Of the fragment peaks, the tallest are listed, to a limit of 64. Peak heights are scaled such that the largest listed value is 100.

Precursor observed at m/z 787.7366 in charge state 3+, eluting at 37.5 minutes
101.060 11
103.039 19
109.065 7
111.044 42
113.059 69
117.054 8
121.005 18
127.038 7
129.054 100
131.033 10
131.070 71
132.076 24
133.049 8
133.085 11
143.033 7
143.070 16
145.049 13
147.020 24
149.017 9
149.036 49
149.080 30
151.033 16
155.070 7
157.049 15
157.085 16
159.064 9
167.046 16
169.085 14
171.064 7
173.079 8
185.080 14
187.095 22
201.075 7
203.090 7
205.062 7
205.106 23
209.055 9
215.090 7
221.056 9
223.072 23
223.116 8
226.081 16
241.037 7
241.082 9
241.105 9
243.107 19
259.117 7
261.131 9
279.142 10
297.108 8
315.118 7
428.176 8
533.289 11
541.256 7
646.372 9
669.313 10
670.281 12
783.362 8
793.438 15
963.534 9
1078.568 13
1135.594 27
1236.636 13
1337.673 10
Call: NQPDSQLQLTTGN[Deamidated]GLFLSEGLK (99%)
Elemental formula: C102H165N27O37; Monoisotopic mass: 2360.1860 Da; Error: +0.8 ppm; Explained intensity: 16%; Bond coverage: 11 of 21; Protein match: Alpha-1-antitrypsin (SERPINA1, P01009); Location: 128-149; Organism: Homo sapiens; Neutral mass: 2360.188 Da
Peak assignments: b2-NH3 at 226.081 | b2 at 243.107 | y5 at 533.289 | y6 at 646.372 | b6 at 670.281 | b7 at 783.362 | y7 at 793.438 | y9 at 963.534 | y10 at 1078.568 | y11 at 1135.594 | y12 at 1236.636 | y13 at 1337.673

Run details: The biological source of the sample is Homo sapiens. The peptide ions were fragmented by HCD.